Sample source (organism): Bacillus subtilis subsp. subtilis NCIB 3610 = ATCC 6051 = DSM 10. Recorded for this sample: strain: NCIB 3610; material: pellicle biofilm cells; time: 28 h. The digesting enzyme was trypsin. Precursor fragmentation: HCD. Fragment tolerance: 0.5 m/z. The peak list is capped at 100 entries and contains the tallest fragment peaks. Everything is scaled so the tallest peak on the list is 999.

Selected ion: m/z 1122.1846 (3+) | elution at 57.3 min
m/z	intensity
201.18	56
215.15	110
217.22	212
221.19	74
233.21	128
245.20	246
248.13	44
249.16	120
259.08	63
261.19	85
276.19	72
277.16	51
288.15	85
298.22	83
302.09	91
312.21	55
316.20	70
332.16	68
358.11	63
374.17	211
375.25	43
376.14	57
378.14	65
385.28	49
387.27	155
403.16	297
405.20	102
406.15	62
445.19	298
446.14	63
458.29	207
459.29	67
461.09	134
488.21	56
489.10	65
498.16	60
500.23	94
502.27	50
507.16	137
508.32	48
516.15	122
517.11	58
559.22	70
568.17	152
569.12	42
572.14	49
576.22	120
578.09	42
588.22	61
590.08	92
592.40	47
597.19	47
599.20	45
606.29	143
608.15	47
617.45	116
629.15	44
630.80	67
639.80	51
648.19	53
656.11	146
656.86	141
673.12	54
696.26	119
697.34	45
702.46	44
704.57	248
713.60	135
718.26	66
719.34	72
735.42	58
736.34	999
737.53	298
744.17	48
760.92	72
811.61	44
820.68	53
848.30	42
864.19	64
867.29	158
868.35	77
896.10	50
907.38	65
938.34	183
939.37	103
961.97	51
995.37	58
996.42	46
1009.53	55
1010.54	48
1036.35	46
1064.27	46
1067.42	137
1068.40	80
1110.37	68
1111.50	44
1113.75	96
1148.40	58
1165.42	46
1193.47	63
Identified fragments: 259.08 = y2-NH3; 261.19 = b2; 358.11 = b3-H2O; 376.14 = b3; 405.20 = y3; 568.17 = y4; 569.12 = y4 iso1; 606.29 = b10++; 713.60 = b12++; 718.26 = y6-H2O; 736.34 = y6; 737.53 = y6 iso1; 867.29 = y7; 868.35 = y7 iso1; 938.34 = y8; 939.37 = y8 iso1; 995.37 = b8; 996.42 = b8 iso1; 1067.42 = y9; 1068.40 = y9 iso1; 1110.37 = b9; 1111.50 = b9 iso1; 1193.47 = b10-H2O
Call: FLDTYSHMDTITLTGEDIPFEAMPAYEEK [0.99]
Mods: none
Molecular formula: C151H222N32O51S2
Theoretical neutral mass: 3363.5203 Da
Intensity explained: 33%
Source protein: Uric acid degradation bifunctional protein PucL (pucL, O32141)
Residues: 269-297
Organism: Bacillus subtilis